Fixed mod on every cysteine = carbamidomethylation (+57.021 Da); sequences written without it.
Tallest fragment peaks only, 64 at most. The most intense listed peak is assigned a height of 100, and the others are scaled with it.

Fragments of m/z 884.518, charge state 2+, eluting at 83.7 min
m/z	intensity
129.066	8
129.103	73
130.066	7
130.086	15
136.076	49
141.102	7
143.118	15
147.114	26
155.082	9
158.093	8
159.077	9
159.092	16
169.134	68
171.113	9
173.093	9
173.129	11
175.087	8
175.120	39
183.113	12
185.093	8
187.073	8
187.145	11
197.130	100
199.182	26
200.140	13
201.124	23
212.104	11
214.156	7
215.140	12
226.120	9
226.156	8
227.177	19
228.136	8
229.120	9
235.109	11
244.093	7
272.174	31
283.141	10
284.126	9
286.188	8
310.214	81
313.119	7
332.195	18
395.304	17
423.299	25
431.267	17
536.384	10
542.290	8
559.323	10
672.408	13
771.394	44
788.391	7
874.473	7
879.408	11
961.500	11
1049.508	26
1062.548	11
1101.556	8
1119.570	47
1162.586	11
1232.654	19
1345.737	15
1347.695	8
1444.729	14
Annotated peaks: y1 +K at 147.114; y3 +GQ at 332.195; y4 +V at 431.267; y5 +Q at 559.323; y6 +L at 672.408; y8 +SD at 874.473; y9 +S at 961.500; y10 +T at 1062.548; y11 +G at 1119.570; y12 +I at 1232.654; y13 +L at 1345.737; b2 +LI at 227.177; b4 +PV at 423.299; b5 +L at 536.384; y1-H2O at 129.103; y1-NH3 at 130.086; y11-H2O at 1101.556; a2 at 199.182; a4 at 395.304; internal IPV at 310.214
Best hit: LIPVLIGTSSDLQVGQK (almost certain, 99%)
PTMs: none; Molecular formula: C79H138N20O25; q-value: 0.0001; Residues the ladder does not order: P3-V4, S10-D11, G15-Q16

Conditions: Species listed for the study: Candidatus Kuenenia stuttgartensis and Candidatus Brocadia sapporoensis. Bead-beating lysis, TCA precipitation, reduction/alkylation, trypsin digestion, HLB desalting, optional ZIC glycopeptide enrichment or in-gel digestion; nanoLC C18 on Q Exactive Plus, DDA top10 (MS2 17K or 140K resolution). The sample: material: enrichment culture biomass. Digestion was done with trypsin. The fragmentation method was HCD.